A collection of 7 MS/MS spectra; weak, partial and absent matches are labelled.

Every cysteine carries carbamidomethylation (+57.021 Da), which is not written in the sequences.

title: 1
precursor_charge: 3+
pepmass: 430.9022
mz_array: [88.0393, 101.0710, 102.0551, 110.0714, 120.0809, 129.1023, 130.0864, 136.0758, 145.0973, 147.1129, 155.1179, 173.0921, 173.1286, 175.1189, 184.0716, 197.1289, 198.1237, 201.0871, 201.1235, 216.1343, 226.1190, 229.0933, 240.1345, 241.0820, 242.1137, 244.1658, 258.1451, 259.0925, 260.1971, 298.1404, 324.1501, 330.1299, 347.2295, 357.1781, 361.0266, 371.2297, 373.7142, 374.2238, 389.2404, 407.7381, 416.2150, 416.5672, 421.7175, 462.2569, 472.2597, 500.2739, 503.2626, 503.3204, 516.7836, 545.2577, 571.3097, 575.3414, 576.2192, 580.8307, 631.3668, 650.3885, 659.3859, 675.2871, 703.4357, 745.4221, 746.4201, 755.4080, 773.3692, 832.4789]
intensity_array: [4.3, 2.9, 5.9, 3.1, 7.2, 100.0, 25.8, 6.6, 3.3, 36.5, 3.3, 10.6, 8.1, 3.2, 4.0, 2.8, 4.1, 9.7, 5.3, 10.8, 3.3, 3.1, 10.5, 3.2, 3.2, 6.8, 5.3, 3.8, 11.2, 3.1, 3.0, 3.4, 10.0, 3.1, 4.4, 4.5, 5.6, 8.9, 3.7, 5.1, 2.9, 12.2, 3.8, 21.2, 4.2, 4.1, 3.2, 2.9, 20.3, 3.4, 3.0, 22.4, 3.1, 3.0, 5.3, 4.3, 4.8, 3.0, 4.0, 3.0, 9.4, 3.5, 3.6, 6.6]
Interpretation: (ac)-SKAEEKIDSIK isolated at M+1 (prob. 0.90)
Bond coverage: 9 of 10
Ion assignments: 88.04: Imm-D | 102.06: a1 | 129.10: y1-H2O | 130.09: y1-NH3 | 147.11: y1 | 240.13: b2-H2O | 258.15: b2 | 260.20: y2 | 330.13: internal AEE | 347.23: y3 | 371.23: internal EKI | 407.74: y7-H2O^2 | 462.26: y4 | 472.26: y8-H2O^2 | 500.27: internal EEKI | 516.78: y9^2 | 575.34: y5 | 580.83: y10^2 | 703.44: y6 | 832.48: y7

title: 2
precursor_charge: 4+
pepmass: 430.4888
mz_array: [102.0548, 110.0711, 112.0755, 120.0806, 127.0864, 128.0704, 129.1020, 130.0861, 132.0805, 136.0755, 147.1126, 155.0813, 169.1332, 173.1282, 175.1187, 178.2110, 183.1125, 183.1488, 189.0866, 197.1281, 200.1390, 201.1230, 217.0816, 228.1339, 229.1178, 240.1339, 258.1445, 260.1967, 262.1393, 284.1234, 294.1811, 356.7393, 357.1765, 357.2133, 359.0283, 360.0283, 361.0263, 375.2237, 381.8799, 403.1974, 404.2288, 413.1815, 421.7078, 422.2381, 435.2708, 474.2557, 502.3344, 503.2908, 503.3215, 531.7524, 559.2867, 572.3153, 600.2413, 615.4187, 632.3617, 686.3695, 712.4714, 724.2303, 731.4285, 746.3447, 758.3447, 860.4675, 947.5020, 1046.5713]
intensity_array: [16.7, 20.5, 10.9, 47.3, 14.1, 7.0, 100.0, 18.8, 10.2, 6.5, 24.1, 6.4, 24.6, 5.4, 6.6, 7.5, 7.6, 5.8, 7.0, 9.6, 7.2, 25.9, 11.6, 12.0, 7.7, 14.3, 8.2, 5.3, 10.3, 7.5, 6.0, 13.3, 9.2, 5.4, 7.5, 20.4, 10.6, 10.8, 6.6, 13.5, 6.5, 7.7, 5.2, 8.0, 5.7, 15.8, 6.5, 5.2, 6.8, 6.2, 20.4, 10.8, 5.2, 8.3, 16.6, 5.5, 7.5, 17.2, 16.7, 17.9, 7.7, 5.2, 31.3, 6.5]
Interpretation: no peptide assigned

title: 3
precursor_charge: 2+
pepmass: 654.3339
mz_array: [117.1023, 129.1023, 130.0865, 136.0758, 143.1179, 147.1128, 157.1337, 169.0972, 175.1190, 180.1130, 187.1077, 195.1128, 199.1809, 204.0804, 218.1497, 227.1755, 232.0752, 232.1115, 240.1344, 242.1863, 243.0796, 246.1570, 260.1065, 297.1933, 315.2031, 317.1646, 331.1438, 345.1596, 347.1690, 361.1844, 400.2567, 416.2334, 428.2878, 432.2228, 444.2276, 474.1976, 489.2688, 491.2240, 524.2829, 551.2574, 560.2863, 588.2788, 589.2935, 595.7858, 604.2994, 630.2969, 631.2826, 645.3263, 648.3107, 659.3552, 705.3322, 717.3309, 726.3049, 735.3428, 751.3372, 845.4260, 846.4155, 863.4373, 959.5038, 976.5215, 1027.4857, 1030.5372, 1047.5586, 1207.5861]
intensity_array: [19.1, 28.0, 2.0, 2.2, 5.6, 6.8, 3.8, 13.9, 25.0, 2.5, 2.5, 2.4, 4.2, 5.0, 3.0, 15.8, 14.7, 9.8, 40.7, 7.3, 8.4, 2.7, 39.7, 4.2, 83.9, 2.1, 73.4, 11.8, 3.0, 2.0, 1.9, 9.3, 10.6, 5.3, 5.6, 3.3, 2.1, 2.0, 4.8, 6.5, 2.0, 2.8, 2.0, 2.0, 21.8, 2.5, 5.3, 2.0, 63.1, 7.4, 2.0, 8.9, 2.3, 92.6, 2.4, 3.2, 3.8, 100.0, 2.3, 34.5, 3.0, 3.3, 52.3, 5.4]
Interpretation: VCAIKSPGFGDR isolated at M+1 (prob. 0.99)
Bond coverage: 9 of 11
Ion assignments: 175.12: y1 | 204.08: internal CA-CO | 232.08: internal CA | 232.11: a2 | 242.19: internal IK | 260.11: b2 | 331.14: b3 | 345.16: internal CAI | 347.17: y3 | 400.26: internal AIKS | 416.23: a4 | 432.22: y8^2 | 444.23: b4 | 474.20: internal PGFGD | 524.28: y10^2 | 551.26: y5 | 595.79: y11-NH3^2 | 604.30: y11^2 | 630.30: y6-H2O | 631.28: y6-NH3 | 648.31: y6 | 659.36: b6 | 717.33: y7-H2O | 735.34: y7 | 845.43: y8-H2O | 846.42: y8-NH3 | 863.44: y8 | 959.50: y9-NH3 | 976.52: y9 | 1030.54: y10-NH3 | 1047.56: y10 | 1207.59: y11

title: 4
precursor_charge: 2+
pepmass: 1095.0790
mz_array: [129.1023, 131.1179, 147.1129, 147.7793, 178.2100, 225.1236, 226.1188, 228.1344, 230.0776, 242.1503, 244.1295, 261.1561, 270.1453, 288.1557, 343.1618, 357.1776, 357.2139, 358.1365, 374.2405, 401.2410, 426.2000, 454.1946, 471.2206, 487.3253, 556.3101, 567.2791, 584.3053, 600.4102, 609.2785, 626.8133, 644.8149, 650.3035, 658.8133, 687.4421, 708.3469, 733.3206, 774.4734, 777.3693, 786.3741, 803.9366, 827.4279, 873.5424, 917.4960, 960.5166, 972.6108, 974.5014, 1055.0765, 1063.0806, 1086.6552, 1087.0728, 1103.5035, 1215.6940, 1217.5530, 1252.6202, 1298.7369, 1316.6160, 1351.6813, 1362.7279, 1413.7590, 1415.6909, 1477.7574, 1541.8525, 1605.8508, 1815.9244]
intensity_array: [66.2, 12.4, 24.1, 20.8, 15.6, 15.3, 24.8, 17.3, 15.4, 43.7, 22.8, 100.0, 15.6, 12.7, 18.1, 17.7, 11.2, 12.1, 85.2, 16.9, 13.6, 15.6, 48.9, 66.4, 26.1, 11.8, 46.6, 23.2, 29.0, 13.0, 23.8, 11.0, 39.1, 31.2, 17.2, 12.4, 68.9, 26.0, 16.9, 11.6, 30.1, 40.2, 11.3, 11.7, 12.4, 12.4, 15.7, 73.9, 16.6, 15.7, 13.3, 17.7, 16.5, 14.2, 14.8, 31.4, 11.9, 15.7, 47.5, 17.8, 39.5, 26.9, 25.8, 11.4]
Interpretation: IQDNLKDM(ox)ENVVSSLLLNK (prob. 0.99)
Bond coverage: 17 of 18
Ion assignments: 129.10: y1-H2O | 147.11: y1 | 225.12: b2-NH3 | 228.13: internal NL | 230.08: internal DN | 242.15: b2 | 244.13: y2-NH3 | 261.16: y2 | 270.15: internal SSL-H2O | 288.16: internal SSL | 343.16: internal DNL | 357.18: b3 | 357.21: y3-NH3 | 358.14: internal QDN | 374.24: y3 | 401.24: internal SSLL | 454.19: b4-NH3 | 471.22: b4 | 487.33: y4 | 556.31: a5 | 567.28: b5-NH3 | 584.31: b5 | 600.41: y5 | 609.28: b10^2 | 650.30: b11-NH3^2 | 658.81: b11^2 | 687.44: y6 | 708.35: b12^2 | 774.47: y7 | 786.37: b14-H2O^2 | 827.43: b7 | 873.54: y8 | 972.61: y9 | 974.50: y17^2 | 1063.08: precursor-CH4SO^2 | 1086.66: y10 | 1103.50: b9 | 1215.69: y11 | 1217.55: b10 | 1252.62: b11-CH4SO | 1298.74: y12-CH4SO | 1316.62: b11 | 1351.68: b12-CH4SO | 1362.73: y12 | 1413.76: y13-CH4SO | 1415.69: b12 | 1477.76: y13 | 1541.85: y14-CH4SO | 1605.85: y14 | 1815.92: b16

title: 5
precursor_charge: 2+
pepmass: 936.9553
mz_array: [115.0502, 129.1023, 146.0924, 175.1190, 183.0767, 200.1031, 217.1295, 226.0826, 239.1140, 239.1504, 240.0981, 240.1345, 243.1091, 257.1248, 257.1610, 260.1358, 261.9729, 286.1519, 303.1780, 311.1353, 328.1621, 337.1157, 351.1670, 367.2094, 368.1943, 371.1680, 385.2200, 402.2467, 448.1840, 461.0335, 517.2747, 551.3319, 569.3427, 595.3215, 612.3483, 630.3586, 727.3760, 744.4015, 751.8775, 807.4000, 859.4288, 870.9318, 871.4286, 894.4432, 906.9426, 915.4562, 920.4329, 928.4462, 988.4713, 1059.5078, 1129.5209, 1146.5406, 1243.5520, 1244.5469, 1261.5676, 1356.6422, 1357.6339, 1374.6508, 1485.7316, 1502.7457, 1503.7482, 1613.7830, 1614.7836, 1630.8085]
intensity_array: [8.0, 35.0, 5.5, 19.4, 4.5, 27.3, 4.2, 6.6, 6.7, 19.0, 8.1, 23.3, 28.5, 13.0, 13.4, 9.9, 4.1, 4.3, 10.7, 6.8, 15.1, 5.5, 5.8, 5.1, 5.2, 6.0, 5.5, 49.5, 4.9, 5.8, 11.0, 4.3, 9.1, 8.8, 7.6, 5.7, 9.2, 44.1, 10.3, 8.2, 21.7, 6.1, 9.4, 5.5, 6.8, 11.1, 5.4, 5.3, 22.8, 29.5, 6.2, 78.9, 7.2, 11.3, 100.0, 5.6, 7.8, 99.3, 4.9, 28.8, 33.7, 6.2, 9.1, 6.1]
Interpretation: (ac)-AQ(deam)QKLDSAEDNLDVQR (prob. 0.75); alternatively (ac)-AQQKLDSAEDNLDVQR isolated at M+1 (prob. 0.10); alternatively something unlisted (prob. 0.15)
The 1 Da shift has two readings: isotope or deamidation.
Ion assignments, taking the likeliest candidate: 175.12: y1 | 257.16: internal QK | 286.15: y2-NH3 | 303.18: y2 | 385.22: y3-NH3 | 402.25: y3 | 517.27: y4 | 630.36: y5 | 744.40: y6 | 751.88: y13^2 | 807.40: y14-NH3^2 | 859.43: y7 | 871.43: y15-H2O^2 | 928.45: precursor-NH3^2 | 988.47: y8 | 1059.51: y9 | 1146.54: y10 | 1243.55: b11 | 1244.55: y11-NH3 | 1261.57: y11 | 1356.64: b12 | 1357.63: y12-NH3 | 1374.65: y12 | 1485.73: y13-NH3 | 1502.75: y13 | 1503.75: y13 isotope | 1613.78: y14-NH3 | 1614.78: y14-NH3 isotope | 1630.81: y14

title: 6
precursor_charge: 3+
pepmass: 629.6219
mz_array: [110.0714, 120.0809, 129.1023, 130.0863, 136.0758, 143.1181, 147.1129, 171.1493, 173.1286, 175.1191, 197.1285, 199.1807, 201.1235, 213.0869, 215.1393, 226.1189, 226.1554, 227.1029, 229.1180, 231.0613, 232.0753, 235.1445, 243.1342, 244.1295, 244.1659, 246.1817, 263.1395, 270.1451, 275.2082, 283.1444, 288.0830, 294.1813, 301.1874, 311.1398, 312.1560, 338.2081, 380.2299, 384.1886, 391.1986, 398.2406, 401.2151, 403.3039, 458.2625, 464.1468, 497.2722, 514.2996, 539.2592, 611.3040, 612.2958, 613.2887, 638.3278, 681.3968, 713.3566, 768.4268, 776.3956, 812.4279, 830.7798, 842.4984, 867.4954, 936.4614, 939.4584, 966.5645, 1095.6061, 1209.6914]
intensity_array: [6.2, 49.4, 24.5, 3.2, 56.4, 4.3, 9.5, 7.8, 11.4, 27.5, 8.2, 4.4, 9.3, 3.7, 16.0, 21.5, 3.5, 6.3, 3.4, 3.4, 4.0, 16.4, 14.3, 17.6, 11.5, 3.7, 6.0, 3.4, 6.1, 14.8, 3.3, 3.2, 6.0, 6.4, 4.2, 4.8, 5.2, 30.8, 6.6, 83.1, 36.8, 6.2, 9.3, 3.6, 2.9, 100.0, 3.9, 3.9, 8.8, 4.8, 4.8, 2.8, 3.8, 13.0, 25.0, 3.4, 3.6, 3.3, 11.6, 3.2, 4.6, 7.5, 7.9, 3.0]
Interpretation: not identified

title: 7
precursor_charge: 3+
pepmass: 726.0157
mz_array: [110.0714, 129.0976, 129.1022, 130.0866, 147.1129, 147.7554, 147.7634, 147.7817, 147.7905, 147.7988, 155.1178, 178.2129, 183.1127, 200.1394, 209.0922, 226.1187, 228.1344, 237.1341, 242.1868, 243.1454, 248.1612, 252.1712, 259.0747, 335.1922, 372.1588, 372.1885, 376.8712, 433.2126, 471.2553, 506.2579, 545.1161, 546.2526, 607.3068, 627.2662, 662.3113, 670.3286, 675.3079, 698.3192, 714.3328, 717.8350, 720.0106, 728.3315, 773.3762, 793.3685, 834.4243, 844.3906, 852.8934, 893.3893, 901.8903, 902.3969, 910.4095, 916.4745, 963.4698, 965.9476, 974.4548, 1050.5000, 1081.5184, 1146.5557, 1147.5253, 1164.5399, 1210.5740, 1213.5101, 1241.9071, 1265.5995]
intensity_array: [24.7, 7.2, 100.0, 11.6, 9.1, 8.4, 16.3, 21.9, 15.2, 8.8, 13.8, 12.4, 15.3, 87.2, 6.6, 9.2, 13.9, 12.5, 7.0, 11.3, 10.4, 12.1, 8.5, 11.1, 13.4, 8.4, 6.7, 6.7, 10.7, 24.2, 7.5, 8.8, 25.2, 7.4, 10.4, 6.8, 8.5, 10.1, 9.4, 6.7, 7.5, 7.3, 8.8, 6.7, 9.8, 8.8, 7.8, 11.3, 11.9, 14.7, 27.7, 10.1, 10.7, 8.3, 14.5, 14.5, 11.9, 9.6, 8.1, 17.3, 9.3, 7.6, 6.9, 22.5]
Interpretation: NLKN(deam)TSNHTNSENLTGNSTK isolated at M+1 (prob. 0.98)
Bond coverage: 14 of 19
Ion assignments: 110.07: Imm-H | 129.10: y1-H2O | 130.09: y1-NH3 | 147.11: y1 | 200.14: a2 | 228.13: b2 | 242.19: internal LK | 248.16: y2 | 335.19: y3 | 471.26: b4 | 506.26: y5 | 607.31: y6 | 662.31: b12-H2O^2 | 720.01: precursor-NH3^3 | 728.33: b13^2 | 773.38: b7 | 793.37: y15-H2O^2 | 834.42: y8 | 844.39: y16-NH3^2 | 852.89: y16^2 | 901.89: y17-NH3^2 | 902.40: y17-NH3^2 isotope | 963.47: y9 | 965.95: y18-NH3^2 | 974.45: y18^2 | 1050.50: y10 | 1146.56: y11-H2O | 1147.53: y11-NH3 | 1164.54: y11 | 1265.60: y12

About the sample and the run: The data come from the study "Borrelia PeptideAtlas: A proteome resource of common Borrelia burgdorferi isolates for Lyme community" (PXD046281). Organism: Borreliella burgdorferi.